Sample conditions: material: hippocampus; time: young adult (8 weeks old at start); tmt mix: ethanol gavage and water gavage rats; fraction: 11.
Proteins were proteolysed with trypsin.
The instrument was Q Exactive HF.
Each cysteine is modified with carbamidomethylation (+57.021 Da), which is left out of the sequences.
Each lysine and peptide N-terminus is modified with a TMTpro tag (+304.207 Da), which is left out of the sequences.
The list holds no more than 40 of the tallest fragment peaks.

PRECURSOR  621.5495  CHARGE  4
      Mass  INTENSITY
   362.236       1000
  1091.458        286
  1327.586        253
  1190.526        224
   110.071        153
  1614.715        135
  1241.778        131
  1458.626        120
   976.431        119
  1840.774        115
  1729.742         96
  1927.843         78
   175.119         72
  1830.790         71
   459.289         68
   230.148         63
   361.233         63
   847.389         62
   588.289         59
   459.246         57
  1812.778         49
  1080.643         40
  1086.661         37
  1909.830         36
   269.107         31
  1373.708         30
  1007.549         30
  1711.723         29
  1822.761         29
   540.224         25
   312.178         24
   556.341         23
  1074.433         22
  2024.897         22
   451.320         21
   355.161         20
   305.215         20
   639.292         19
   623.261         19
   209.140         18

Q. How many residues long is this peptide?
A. Residue count: 19.

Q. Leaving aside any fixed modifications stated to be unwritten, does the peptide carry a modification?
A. Yes (deamidation on N6).

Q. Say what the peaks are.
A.
ion	m/z
imm. H	110.071
y1	175.119
MH internal	269.107
intact tag	305.215
y2	312.178
b1	362.236
y3	459.246
b2	459.289
b3	556.341
y4	588.289
y6	847.389
y7	976.431
b8-18	1007.549
y8-17	1074.433
y8	1091.458
y9	1190.526
y10	1327.586
y11	1458.626
y13	1614.715
y14-18	1711.723
y14	1729.742
y15-18	1812.778
y15	1830.790
y16-18	1909.830
y16	1927.843

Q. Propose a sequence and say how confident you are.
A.
1) GPPPTN(deam)GVMHVDECVEFHR (98%)

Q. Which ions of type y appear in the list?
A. y1, y2, y3, y4, y6, y7, y8, y9, y10, y11, y13, y14, y15 and y16.

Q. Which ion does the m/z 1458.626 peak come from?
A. m/z 1458.626 is assigned as y11, that is, the last 11 residues (MHVDECVEFHR), charge 1+.